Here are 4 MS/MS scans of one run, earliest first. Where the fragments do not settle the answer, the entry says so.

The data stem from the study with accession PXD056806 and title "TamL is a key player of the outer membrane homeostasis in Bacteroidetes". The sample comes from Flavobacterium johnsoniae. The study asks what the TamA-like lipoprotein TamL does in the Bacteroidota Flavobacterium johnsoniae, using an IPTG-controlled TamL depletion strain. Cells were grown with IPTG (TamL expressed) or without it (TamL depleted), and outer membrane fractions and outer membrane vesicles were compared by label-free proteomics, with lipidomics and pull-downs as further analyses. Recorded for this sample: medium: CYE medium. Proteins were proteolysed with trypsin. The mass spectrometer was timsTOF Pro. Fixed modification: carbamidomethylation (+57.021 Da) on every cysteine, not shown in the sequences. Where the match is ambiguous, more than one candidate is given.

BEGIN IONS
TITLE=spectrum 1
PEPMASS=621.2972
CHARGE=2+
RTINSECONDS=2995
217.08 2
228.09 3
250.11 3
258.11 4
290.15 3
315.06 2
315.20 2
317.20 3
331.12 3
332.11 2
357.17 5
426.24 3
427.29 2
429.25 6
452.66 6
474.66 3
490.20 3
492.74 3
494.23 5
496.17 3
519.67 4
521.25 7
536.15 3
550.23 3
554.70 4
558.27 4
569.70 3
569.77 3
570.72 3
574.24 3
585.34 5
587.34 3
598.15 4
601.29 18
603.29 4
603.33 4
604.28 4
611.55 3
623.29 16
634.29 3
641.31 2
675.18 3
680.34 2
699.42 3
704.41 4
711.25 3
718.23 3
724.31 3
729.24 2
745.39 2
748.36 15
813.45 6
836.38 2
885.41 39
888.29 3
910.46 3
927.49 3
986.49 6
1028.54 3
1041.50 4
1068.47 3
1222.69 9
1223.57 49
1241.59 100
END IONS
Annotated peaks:
  601.29 y5
  748.36 y6 +F
  885.41 y7 +H
  492.74 y8²⁺ +V
  1041.50 y9 +G
  521.25 y9²⁺
  258.11 b3 +EAG
  357.17 b4 +V
  494.23 b5 +H
  641.31 b6 +F
  623.29 b6-H2O
  1241.59 precursor
Interpretation: EAGVHFGHMTR (very high)
Calculated mass: 1240.5771 Da; Taxon: Flavobacterium johnsoniae

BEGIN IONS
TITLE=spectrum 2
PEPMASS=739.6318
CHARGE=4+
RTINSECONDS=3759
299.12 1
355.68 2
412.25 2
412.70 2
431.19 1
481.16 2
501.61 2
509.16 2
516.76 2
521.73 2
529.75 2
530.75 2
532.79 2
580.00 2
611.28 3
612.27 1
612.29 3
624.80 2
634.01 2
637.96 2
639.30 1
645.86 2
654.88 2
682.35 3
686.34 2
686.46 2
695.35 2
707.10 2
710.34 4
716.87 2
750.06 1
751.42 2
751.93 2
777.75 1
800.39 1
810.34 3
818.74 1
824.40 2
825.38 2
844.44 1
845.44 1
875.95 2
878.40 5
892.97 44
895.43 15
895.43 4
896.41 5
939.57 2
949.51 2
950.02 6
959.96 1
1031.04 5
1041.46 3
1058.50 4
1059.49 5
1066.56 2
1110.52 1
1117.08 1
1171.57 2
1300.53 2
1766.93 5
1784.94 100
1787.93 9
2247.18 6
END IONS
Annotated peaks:
  686.46 y6
  412.25 y7²⁺ +H
  751.42 y13²⁺
  844.44 y15²⁺ +GE
  1784.94 y16 +P
  892.97 y16²⁺
  949.51 y17²⁺ +I
  1031.04 y18²⁺ +Y
  1066.56 y19²⁺ +A
  611.28 b6
  710.34 b7 +V
  824.40 b8 +N
  895.43 b9 +A
  1058.50 b10 +Y
  1171.57 b11 +I
  645.86 y11-NH3²⁺
  1766.93 y16-H2O
  878.40 b9-NH3
  1041.46 b10-NH3
  682.35 a7
  751.93 y13²⁺ isotope
Interpretation: LT(-h2o)NGNEVNAYIPGEGHNLQEHSIVLVR (very low); or LTNGNE(-h2o)VNAYIPGEGHNLQEHSIVLVR (very low)
Positional isomers that this scan does not fully resolve.

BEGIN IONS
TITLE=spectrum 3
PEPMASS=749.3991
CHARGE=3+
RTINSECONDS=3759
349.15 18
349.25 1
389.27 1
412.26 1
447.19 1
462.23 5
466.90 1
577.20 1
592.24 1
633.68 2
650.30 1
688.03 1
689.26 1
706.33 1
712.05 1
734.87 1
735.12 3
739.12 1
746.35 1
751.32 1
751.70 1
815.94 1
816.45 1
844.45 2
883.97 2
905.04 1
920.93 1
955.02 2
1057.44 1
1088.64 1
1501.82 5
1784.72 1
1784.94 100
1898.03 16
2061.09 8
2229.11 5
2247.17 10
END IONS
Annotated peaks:
  412.26 y7²⁺
  1501.82 y13
  815.94 y14²⁺ +E
  844.45 y15²⁺ +G
  1784.94 y16 +P
  1898.03 y17 +I
  2061.09 y18 +Y
  349.15 b3 +NAY
  462.23 b4 +I
  883.97 y16-H2O²⁺
Interpretation: NAYIPGEGHNLQEHSIVLVR (high)
Calculated mass: 2245.1604 Da; Taxon: Flavobacterium johnsoniae

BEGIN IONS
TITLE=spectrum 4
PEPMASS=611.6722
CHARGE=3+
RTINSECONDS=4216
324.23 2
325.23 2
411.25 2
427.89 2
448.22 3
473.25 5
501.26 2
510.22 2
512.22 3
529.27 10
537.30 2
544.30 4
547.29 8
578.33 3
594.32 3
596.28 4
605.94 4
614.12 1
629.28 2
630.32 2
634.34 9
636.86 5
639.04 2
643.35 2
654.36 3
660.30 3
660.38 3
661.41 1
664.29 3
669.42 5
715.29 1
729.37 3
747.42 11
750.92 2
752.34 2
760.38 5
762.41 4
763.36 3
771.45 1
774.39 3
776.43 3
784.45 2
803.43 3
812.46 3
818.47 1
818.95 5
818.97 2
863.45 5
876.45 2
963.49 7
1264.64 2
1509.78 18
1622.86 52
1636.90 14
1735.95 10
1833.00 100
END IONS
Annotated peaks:
  634.34 y6
  747.42 y7 +L
  963.49 y9 +TD
  1509.78 y14
  1622.86 y15 +I
  1735.95 y16 +I
  324.23 b3 +PII
  643.35 b6 +FGD
  771.45 b7 +K
  750.92 b14²⁺
  473.25 y9-H2O²⁺
  803.43 y15-NH3²⁺
  1833.00 precursor
  448.22 internal FGDK
Interpretation: PIIFGDKVTDLTLSEGK (very high)
Calculated mass: 1831.9931 Da; Taxon: Flavobacterium johnsoniae